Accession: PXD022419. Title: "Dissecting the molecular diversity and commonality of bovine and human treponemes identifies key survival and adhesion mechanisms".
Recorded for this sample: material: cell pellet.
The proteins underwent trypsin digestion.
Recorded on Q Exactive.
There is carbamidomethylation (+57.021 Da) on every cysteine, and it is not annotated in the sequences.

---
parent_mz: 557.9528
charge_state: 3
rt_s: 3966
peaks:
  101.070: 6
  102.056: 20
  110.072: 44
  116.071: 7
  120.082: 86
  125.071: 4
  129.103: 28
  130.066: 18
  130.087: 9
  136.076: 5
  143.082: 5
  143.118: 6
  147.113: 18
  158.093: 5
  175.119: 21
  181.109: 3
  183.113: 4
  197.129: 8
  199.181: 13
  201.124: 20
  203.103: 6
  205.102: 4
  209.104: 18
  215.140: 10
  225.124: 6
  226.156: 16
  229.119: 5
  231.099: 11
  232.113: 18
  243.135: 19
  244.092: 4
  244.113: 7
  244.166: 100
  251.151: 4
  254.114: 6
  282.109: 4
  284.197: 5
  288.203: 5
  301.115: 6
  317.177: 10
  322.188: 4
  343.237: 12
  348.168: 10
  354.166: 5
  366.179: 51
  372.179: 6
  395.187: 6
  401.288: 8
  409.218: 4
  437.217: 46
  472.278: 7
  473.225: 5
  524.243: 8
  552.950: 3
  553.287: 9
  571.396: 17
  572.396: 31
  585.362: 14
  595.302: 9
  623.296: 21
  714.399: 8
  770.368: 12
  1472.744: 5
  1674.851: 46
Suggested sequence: DLHAWFSTELEVPK
How sure: 99%
Mods: none; Chemical formula: C78H114N18O23; Error: +3.7 ppm; Matched intensity: 69%; Backbone bonds with an ion: 11 of 13; Precursor neutral mass: 1670.837 Da
Marked peaks: 102.056 imm. E | 110.072 imm. H | 120.082 imm. F | 129.103 y1-H2O | 130.087 y1-NH3 | 147.113 y1 | 181.109 int. HA-CO | 197.129 int. VP | 201.124 a2 | 203.103 int. TE-CO | 209.104 int. HA | 215.140 int. EL-CO | 225.124 int. EL-H2O | 226.156 y2-H2O | 229.119 b2 | 231.099 int. TE | 243.135 int. EL | 244.166 y2 | 251.151 int. LH | 322.188 int. LHA | 343.237 y3 | 348.168 b3-H2O | 354.166 int. ELE-H2O | 366.179 b3 | 372.179 int. ELE | 395.187 int. HAW | 409.218 a4 | 437.217 b4 | 472.278 y4 | 473.225 int. TELE | 585.362 y5 | 595.302 a5 | 623.296 b5 | 714.399 y6 | 770.368 b6